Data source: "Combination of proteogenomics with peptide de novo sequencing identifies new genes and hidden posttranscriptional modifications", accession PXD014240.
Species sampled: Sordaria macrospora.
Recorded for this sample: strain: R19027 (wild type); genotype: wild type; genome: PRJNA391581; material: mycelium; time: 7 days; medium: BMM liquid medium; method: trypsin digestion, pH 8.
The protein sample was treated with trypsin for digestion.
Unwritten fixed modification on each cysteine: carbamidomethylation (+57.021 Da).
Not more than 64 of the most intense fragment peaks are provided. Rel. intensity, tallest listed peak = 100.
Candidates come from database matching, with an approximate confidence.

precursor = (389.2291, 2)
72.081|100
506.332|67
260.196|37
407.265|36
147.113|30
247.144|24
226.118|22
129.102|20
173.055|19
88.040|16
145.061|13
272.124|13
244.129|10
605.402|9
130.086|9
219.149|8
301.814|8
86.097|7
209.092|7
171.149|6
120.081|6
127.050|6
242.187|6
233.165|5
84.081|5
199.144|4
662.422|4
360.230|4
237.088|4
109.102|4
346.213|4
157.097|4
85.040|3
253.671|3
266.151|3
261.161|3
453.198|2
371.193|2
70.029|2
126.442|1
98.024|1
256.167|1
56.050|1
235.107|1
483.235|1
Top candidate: DGVVFLK
Assignment confidence: 99%
Mods: none | Theoretical neutral mass: 776.4432 Da | Explained intensity: 88% | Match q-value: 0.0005 | From protein: Uncharacterized protein (SMACR_05066, A0A8S8ZZA4) | Residues: 74-80 | Precursor neutral mass: 776.444 Da | Cleavage: one end was not made by the enzyme | Residues the ladder does not order: none
Annotation: 72.081 is immonium V, 506.332 is y4, 260.196 is y2, 407.265 is y3, 147.113 is y1, 247.144 is int. VF, 129.102 is y1-H2O, 173.055 is b2, 88.040 is a1, 145.061 is a2, 272.124 is b3, 244.129 is a3, 605.402 is y5, 130.086 is y1-NH3, 219.149 is int. VF-CO, 86.097 is immonium L/I, 171.149 is int. VV-CO, 120.081 is immonium F, 242.187 is y2-H2O, 233.165 is int. FL-CO, 84.081 is immonium K-NH3, 199.144 is int. VV, 662.422 is y6, 360.230 is int. VFL, 346.213 is int. VVF, 157.097 is int. GV, 253.671 is y4²⁺, 261.161 is int. FL, 371.193 is b4, 256.167 is int. GVV